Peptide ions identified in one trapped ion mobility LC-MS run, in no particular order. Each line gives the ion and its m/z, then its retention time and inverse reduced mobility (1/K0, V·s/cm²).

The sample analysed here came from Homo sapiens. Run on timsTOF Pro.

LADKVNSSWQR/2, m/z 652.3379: 18.5 min, 1/K0 0.951
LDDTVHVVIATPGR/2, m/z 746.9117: 30.7 min, 1/K0 1.021
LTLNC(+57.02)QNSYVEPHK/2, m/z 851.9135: 23.8 min, 1/K0 1.066
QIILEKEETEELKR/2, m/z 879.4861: 23.9 min, 1/K0 1.142
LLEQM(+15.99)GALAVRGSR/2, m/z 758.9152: 23.9 min, 1/K0 1.054
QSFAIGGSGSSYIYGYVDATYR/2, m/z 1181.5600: 58.2 min, 1/K0 1.257
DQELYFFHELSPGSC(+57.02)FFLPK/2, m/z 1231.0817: 55.1 min, 1/K0 1.328
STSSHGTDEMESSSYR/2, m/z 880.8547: 14.8 min, 1/K0 1.048
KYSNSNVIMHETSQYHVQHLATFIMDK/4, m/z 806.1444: 34.8 min, 1/K0 0.968
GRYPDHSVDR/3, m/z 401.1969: 11.1 min, 1/K0 0.727
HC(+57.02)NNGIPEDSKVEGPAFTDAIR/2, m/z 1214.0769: 29.6 min, 1/K0 1.229
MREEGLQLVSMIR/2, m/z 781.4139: 38.1 min, 1/K0 1.053
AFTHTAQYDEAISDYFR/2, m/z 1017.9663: 37.9 min, 1/K0 1.164
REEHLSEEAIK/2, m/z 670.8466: 14.2 min, 1/K0 0.947
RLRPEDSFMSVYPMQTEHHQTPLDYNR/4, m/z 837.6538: 33.2 min, 1/K0 1.001
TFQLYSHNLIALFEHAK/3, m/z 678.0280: 45.6 min, 1/K0 0.944
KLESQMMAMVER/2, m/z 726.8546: 30.7 min, 1/K0 1.003
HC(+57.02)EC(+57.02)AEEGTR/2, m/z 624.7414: 7.3 min, 1/K0 0.922
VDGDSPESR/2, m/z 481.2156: 8.0 min, 1/K0 0.792
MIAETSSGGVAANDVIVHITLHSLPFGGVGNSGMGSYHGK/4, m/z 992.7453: 46.3 min, 1/K0 1.176
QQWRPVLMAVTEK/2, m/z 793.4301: 33.8 min, 1/K0 1.061
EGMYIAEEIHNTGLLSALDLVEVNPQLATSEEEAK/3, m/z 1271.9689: 58.6 min, 1/K0 1.160
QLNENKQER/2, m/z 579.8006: 7.2 min, 1/K0 0.874
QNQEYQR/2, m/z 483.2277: 10.3 min, 1/K0 0.816
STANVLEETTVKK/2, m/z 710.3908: 20.9 min, 1/K0 0.999
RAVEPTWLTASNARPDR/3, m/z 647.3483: 25.2 min, 1/K0 0.941
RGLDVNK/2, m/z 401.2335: 8.5 min, 1/K0 0.742
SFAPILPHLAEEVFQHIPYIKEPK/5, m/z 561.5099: 55.4 min, 1/K0 0.875
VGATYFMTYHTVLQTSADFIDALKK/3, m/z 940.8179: 54.9 min, 1/K0 1.160
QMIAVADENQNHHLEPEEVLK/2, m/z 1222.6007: 30.9 min, 1/K0 1.301
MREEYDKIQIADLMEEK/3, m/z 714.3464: 35.6 min, 1/K0 0.910
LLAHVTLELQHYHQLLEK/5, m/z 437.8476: 35.9 min, 1/K0 0.818
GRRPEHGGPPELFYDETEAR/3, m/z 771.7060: 24.6 min, 1/K0 0.911
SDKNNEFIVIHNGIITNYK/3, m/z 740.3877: 33.9 min, 1/K0 0.989
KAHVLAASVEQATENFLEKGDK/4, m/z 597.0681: 35.5 min, 1/K0 0.911
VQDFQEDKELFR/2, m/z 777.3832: 29.1 min, 1/K0 1.049
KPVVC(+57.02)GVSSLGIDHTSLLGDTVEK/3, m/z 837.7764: 36.5 min, 1/K0 1.050
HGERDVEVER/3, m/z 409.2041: 10.6 min, 1/K0 0.757
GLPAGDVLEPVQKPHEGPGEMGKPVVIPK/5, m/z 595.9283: 33.1 min, 1/K0 0.962
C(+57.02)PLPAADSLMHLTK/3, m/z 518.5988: 36.4 min, 1/K0 0.861
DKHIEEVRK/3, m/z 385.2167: 7.3 min, 1/K0 0.691
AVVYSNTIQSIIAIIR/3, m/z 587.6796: 57.7 min, 1/K0 0.861
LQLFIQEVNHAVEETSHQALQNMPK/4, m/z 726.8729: 48.9 min, 1/K0 0.935
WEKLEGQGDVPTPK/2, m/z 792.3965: 25.0 min, 1/K0 1.034
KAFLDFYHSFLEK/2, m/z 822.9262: 42.0 min, 1/K0 1.101
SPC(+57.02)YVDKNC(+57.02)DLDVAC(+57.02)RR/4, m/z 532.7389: 22.1 min, 1/K0 0.801
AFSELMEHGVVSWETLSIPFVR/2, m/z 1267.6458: 57.3 min, 1/K0 1.359
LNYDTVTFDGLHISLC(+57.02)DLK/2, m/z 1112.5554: 49.9 min, 1/K0 1.338
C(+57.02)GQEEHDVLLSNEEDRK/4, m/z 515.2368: 18.7 min, 1/K0 0.814
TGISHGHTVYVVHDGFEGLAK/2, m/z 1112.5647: 26.4 min, 1/K0 1.263
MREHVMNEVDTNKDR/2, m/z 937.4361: 14.0 min, 1/K0 1.089
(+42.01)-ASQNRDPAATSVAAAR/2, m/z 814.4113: 20.2 min, 1/K0 1.056